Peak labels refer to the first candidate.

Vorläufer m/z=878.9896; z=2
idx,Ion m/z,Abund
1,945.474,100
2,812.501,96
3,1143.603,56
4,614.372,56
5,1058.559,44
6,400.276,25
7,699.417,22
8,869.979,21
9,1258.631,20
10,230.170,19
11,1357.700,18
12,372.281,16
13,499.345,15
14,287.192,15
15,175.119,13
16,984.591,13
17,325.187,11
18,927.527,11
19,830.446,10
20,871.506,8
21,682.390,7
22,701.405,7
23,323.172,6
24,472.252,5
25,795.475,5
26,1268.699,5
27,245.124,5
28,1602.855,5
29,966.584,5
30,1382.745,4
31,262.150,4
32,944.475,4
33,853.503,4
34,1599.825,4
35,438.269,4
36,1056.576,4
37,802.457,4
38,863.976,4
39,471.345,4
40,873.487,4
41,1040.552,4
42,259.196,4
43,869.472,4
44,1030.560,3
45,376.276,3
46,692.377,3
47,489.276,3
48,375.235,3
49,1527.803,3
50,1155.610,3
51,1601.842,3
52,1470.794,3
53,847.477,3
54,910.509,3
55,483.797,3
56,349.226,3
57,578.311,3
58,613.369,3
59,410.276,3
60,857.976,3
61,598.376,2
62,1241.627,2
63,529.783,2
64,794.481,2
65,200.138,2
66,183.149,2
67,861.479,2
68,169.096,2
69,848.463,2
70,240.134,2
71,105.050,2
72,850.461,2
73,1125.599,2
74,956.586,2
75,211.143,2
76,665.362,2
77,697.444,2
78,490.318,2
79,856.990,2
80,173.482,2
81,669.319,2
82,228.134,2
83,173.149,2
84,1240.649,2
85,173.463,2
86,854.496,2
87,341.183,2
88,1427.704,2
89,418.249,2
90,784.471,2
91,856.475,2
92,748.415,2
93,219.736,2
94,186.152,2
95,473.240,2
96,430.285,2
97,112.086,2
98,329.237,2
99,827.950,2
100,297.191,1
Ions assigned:
m/z 175.119: y(1)
m/z 262.150: y(2)
m/z 375.235: y(3)
m/z 489.276: y(4)
m/z 699.417: y(6)
m/z 812.501: y(7)
m/z 927.527: y(8)
m/z 1056.576: y(9)
m/z 1143.603: y(10)
m/z 1258.631: y(11)
m/z 1357.700: y(12)
m/z 1470.794: y(13)
m/z 287.192: b(1)
m/z 400.276: b(2)
m/z 499.345: b(3)
m/z 614.372: b(4)
m/z 701.405: b(5)
m/z 830.446: b(6)
m/z 945.474: b(7)
m/z 1058.559: b(8)
m/z 1155.610: b(9)
m/z 1268.699: b(10)
m/z 1382.745: b(11)
m/z 245.124: y(2)-NH3
m/z 472.252: y(4)-NH3
m/z 682.390: y(6)-NH3
m/z 795.475: y(7)-NH3
m/z 1125.599: y(10)-H2O
m/z 1040.552: b(8)-H2O
m/z 259.196: a(1)
m/z 372.281: a(2)
m/z 471.345: a(3)
m/z 802.457: a(6)
m/z 1030.560: a(8)
m/z 869.979: prec-H2O++
m/z 183.149: int LP-CO
m/z 200.138: int LN-CO
m/z 211.143: int LP
m/z 228.134: int LN
m/z 325.187: int PLN
m/z 438.269: int LPLN
m/z 112.086: immonium R-NH3
m/z 230.170: tag ion
Candidate peptides:
1) [TMT6plex]-GIVDSEDLPLNISR, probability 99%
Mods: a TMT 6/10/11-plex tag on the N-terminus; Share of listed intensity explained: 81%; Protein: Histidine kinase/HSP90-like ATPase domain-containing protein (CHLRE_09g386750v5, A8J1U1); Protein's organism: Chlamydomonas reinhardtii; Observed mass: 1755.965 Da

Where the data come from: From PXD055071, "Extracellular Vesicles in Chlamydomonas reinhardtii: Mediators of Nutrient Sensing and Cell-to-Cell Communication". The specimen is from Chlamydomonas reinhardtii. The sample: material: extracellular vesicles from culture medium. The digestion used trypsin. These are HCD spectra acquired on Orbitrap Fusion.